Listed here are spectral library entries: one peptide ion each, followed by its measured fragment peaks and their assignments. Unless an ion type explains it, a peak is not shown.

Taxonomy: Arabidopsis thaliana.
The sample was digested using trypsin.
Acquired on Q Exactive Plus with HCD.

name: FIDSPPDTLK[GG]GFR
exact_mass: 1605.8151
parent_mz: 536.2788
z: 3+
mz: [120.081, 157.097, 175.071, 175.119, 185.091, 201.123, 203.066, 213.086, 229.118, 233.164, 261.159, 310.139, 356.229, 367.718, 376.185, 379.207, 411.187, 515.276, 524.281, 563.804, 572.808, 607.322, 616.324, 621.345, 664.830, 734.429, 835.478, 950.503, 1029.545, 1047.556, 1144.606]
int: [58, 6, 3, 5, 3, 2, 2, 2, 2, 55, 10, 5, 2, 2, 3, 13, 1, 2, 11, 8, 100, 2, 5, 12, 3, 4, 6, 5, 2, 26, 3]
label: ["Imm-F", "int SP-CO", "int DS-CO", "y1", "int SP", "int ID-CO", "int DS", "int PD", "int ID", "a2", "b2", "int PPD", "int LK[GG]", "y5 2+", "b3", "y3", "int PPDT", "y8-H2O 2+", "y8 2+", "y9-H2O 2+", "y9 2+", "y10-H2O 2+", "y10 2+", "y4", "y11-H2O 2+", "y5", "y6", "y7", "y8-H2O", "y8", "y9"]
Estimated confidence: near certain, 99%

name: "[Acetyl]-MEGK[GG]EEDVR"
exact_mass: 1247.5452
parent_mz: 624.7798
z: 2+
mz: [102.055, 104.053, 146.064, 174.058, 175.119, 274.187, 300.166, 303.101, 389.214, 411.198, 429.209, 436.216, 445.222, 473.733, 518.258, 529.250, 538.258, 584.249, 602.264, 615.772, 647.299, 889.429, 946.458, 1057.484, 1075.499]
int: [22, 11, 25, 26, 24, 100, 4, 9, 14, 10, 14, 3, 13, 20, 17, 37, 17, 3, 6, 6, 54, 12, 48, 5, 18]
label: ["Imm-E", "Imm-M", "a1", "b1", "y1", "y2", "int GK[GG]", "b2", "y3", "int EGK[GG]-H2O", "int EGK[GG]", "y6-H2O 2+", "y6 2+", "y7 2+", "y4", "y8-H2O 2+", "y8 2+", "b4-H2O", "b4", "prec-H2O 2+", "y5", "y6", "y7", "y8-H2O", "y8"]
Estimated confidence: near certain, 99%